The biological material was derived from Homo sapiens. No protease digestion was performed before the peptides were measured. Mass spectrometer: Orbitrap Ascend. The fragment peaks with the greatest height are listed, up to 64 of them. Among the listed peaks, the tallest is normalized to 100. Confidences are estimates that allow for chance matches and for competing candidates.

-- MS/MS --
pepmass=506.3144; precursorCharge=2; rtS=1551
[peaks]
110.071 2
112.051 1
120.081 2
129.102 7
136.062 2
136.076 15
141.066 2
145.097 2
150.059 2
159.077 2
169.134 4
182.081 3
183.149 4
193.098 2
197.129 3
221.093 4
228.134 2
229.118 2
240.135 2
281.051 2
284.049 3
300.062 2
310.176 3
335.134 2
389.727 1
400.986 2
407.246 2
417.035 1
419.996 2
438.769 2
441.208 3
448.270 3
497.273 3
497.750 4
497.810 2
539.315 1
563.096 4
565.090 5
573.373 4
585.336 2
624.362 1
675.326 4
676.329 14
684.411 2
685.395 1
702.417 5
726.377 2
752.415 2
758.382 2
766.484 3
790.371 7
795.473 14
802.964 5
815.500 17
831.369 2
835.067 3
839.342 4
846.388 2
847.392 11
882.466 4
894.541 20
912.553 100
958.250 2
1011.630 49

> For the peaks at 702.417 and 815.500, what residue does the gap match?
The spacing comes out at 113.083. That corresponds to leucine or isoleucine (L/I), residue mass 113.084.

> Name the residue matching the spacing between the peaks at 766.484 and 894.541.
Gap: 128.057 | Match: glutamine (Q) | Residue mass: 128.059

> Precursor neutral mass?
The m/z less the proton mass (1.00728), all multiplied by 2, is 1010.614 Da.

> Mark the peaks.
573.373: y5, 702.417: y6 +E, 815.500: y7 +L, 912.553: y8 +P, 197.129: b2 +VP, 766.484: b7, 894.541: b8 +Q, 228.134: y2-H2O, 229.118: y2-NH3, 684.411: y6-H2O, 685.395: y6-NH3, 448.270: y8-NH3++, 438.769: b8-H2O++, 169.134: a2

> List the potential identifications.
VPLEKAKQV
Confidence: 99%

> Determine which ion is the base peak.
m/z 912.553 = y8; the last 8 residues (PLEKAKQV), charge 1+.

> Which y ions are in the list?
y5, y6, y7 and y8.